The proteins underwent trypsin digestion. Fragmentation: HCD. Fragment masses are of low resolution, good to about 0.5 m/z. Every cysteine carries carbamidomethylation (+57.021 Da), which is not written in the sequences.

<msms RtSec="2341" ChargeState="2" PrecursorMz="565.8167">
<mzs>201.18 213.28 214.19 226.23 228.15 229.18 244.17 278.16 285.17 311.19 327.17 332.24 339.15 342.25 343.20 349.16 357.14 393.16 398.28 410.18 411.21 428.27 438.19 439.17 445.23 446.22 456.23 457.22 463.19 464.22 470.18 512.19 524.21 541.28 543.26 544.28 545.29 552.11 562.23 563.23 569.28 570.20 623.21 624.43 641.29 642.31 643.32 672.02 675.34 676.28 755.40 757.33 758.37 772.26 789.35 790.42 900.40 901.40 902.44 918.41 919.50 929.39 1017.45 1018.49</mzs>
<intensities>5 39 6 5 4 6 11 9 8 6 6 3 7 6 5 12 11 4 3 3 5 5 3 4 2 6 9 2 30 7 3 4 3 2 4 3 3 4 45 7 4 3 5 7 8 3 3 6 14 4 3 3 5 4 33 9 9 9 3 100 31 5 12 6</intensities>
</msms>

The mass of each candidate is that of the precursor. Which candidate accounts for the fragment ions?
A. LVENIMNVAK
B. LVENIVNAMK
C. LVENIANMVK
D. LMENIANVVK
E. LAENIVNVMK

B, namely LVENIVNAMK.

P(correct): 99%
Identified fragments:
y2 278.16
y3 349.16
y4 463.19
y5 562.23
y6 675.34
y7 789.35
y8 918.41
y9 1017.45
b2 213.28
b3 342.25
b4 456.23
b5 569.28
y4-H2O 445.23
y4-NH3 446.22
y8-H2O 900.40
y8-NH3 901.40
b4-H2O 438.19
b4-NH3 439.17
a4 428.27
a5 541.28
b4 isotope 457.22
y4 isotope 464.22
y5 isotope 563.23
y6 isotope 676.28
y7 isotope 790.42
y8-NH3 isotope 902.44
y8 isotope 919.50
y9 isotope 1018.49